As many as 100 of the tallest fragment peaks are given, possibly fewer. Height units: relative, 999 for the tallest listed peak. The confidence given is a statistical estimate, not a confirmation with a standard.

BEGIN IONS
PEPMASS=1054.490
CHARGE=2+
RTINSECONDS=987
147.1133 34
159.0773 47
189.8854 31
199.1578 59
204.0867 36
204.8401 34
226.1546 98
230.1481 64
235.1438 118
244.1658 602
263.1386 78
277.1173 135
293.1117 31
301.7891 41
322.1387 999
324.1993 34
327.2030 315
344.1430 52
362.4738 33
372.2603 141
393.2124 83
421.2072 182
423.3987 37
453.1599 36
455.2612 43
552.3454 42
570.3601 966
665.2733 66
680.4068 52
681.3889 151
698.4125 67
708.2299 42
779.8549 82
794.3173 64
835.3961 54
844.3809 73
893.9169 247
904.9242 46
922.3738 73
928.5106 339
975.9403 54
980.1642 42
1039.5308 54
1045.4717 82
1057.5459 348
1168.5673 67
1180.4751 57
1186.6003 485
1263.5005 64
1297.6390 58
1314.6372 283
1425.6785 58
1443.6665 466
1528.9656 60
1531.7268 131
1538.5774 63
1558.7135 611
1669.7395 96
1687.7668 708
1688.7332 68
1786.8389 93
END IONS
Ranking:
- SAYVEDEQEETEQPTKPK 0.99
Molecular formula: C89H138N22O37
Monoisotopic mass: 2106.9593 Da
Intensity explained: 85%
Bonds covered: 14 of 17
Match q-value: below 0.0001
Organism: Sordaria macrospora
Neutral mass: 2106.965 Da
Residues the ladder does not order: S1-A2, T11-E12, P14-T15
Identified fragments:
322.1387 b3
570.3601 y5
1687.7668 y14
1558.7135 y13
244.1658 y2
1186.6003 y10
1057.5459 y9
928.5106 y8
327.2030 internal PTK
1314.6372 y11
893.9169 y15^2
421.2072 b4
681.3889 y6-NH3
372.2603 y3
235.1438 internal YV-CO
226.1546 y2-H2O
1669.7395 y14-H2O
1786.8389 y15
393.2124 a4
1045.4717 parent-H2O^2
779.8549 y13^2
263.1386 internal YV
922.3738 b8
844.3809 y14^2
1168.5673 y10-H2O
698.4125 y6
665.2733 b6
1263.5005 b11-H2O
794.3173 b7
230.1481 internal TK
1297.6390 y11-NH3
1425.6785 y12-H2O
1180.4751 b10
1039.5308 y9-H2O
835.3961 y14-H2O^2
344.1430 internal VED
680.4068 y6-H2O
159.0773 b2
455.2612 internal QPTK
552.3454 y5-H2O
147.1133 y1

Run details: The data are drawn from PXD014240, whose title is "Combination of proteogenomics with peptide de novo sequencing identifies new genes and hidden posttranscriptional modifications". Sampled organism(s): Sordaria macrospora. Conditions of this sample: strain: R19027 (wild type); genotype: wild type; genome: PRJNA391581; material: mycelium; time: 7 days; medium: BMM liquid medium; method: trypsin digestion, pH 8. The digest was prepared with trypsin.